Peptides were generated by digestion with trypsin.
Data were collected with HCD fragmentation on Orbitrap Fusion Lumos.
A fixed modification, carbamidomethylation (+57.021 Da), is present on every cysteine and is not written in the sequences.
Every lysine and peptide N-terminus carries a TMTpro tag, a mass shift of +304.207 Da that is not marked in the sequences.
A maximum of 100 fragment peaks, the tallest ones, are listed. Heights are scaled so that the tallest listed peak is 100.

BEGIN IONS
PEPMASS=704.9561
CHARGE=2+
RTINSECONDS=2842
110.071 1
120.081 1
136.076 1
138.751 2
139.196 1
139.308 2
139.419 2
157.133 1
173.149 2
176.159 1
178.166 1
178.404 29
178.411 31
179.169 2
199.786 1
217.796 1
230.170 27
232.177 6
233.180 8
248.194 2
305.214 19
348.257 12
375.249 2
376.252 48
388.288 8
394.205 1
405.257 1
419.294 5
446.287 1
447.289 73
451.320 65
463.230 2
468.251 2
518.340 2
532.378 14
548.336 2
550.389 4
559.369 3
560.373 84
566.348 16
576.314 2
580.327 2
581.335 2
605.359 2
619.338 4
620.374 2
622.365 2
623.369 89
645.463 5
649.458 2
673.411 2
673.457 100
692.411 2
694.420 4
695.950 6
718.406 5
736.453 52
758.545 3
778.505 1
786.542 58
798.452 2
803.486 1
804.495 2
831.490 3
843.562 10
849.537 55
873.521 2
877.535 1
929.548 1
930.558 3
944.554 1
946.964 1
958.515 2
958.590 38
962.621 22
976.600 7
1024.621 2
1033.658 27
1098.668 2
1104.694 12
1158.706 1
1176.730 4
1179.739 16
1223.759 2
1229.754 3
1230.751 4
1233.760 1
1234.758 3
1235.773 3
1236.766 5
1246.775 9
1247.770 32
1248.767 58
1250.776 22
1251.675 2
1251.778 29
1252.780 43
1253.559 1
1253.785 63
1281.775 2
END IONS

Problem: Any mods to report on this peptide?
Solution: None to report.

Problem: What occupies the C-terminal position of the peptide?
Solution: Residue: lysine (K).

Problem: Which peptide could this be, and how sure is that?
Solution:
#1 AAILIGDK, probability 99%

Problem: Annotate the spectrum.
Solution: 305.214: cleaved tag | 348.257: a1 | 376.252: b1 | 419.294: a2 | 447.289: b2 | 451.320: y1 | 532.378: a3 | 548.336: y2-H2O | 560.373: b3 | 566.348: y2 | 605.359: y3-H2O | 623.369: y3 | 645.463: a4 | 673.457: b4 | 695.950: precursor-H2O++ | 736.453: y4 | 758.545: a5 | 786.542: b5 | 843.562: b6 | 849.537: y5 | 958.590: b7 | 962.621: y6 | 1033.658: y7

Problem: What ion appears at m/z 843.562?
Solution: For m/z 843.562, the assignment is b6: the first 6 residues (AAILIG), charge 1+.

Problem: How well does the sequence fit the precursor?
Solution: Taking 704.9546 as the calculated m/z, the error equals +2.1 ppm.